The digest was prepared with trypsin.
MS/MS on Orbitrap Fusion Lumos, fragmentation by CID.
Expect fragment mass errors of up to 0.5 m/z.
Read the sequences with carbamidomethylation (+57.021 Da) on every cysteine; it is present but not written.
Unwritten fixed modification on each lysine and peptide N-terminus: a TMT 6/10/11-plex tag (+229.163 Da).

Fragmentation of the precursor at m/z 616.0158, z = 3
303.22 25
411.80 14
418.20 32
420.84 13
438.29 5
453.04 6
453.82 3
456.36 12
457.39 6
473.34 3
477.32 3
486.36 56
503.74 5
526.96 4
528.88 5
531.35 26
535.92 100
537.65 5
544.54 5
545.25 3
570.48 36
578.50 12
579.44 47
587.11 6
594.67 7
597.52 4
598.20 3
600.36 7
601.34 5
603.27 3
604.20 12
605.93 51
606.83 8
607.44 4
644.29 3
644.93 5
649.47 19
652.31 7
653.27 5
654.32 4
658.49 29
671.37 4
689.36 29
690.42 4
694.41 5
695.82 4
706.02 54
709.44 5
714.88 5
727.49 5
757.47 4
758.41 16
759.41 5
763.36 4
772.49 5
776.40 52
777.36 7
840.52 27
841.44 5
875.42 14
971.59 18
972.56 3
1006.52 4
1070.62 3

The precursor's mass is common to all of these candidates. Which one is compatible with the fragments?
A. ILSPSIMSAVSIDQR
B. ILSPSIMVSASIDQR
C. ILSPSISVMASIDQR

B, peptide ILSPSIMVSASIDQR. In terms of matched b and y ions, the counts are 14 for A, 17 for B and 12 for C.

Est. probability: 99%
Fragment matches:
- 303.22: y2+
- 418.20: y3+
- 531.35: y4+
- 689.36: y6+
- 776.40: y7+
- 875.42: y8+
- 1006.52: y9+
- 503.74: y9++
- 604.20: y11++
- 652.31: y12++
- 695.82: y13++
- 456.36: b2+
- 727.49: b5+
- 840.52: b6+
- 420.84: b6++
- 971.59: b7+
- 486.36: b7++
- 1070.62: b8+
- 535.92: b8++
- 579.44: b9++
- 658.49: b11++
- 714.88: b12++
- 772.49: b13++
- 600.36: y5-H2O+
- 671.37: y6-H2O+
- 758.41: y7-H2O+
- 709.44: b5-H2O+
- 570.48: b9-H2O++
- 605.93: b10-H2O++
- 649.47: b11-H2O++
- 706.02: b12-H2O++
- 690.42: y6+ isotope
- 777.36: y7+ isotope
- 841.44: b6+ isotope
- 972.56: b7+ isotope